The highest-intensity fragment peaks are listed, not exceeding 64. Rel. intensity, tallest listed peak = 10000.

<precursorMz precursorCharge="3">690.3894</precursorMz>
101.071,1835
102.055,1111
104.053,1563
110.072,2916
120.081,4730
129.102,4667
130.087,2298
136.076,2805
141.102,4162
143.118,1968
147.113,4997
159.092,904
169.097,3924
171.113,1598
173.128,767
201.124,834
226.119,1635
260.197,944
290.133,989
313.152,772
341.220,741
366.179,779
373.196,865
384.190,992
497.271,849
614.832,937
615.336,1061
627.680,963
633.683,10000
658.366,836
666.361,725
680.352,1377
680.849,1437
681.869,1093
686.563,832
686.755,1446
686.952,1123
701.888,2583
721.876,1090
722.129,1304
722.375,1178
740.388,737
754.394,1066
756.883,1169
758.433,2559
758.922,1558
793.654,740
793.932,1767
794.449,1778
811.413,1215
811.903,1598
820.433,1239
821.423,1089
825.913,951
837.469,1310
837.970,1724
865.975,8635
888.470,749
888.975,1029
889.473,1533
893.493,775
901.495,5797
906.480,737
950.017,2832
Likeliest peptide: VAPAGSAISNASGERLSQLLK
P(correct): 90%
Other contenders: none in contention
Modified residues: none
Chemical formula: C88H153N27O30
Intensity explained: 50%
Source protein: E3 ubiquitin-protein ligase MIB1 (Mib1, Q80SY4)
Protein positions: 400-420
Measured neutral mass: 2068.146 Da
Order not fixed by the main ion series: V1-A2, S6-A7, N10-L19
Annotated peaks: 101.071 is Q immonium; 102.055 is E immonium; 129.102 is y1-H2O; 130.087 is y1-NH3; 143.118 is a2; 147.113 is y1; 171.113 is b2; 226.119 is internal-PAG; 260.197 is y2; 313.152 is internal-PAGS; 384.190 is internal-PAGSA; 497.271 is internal-PAGSAI; 633.683 is y19+++; 658.366 is y12++; 701.888 is y13++; 758.433 is y14++; 837.469 is y16++; 837.970 is y16++ isotope; 865.975 is y17++; 901.495 is y18++; 950.017 is y19++

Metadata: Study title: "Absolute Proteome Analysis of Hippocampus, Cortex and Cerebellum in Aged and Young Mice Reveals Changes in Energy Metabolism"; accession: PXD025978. organism=Mus musculus. Sample details: strain: C57BL/10J; extract: SDS lysate, MED FASP LysC and trypsin digest. Cleaved with trypsin. The peptide ions were fragmented by HCD; the mass spectrometer was Q Exactive HF.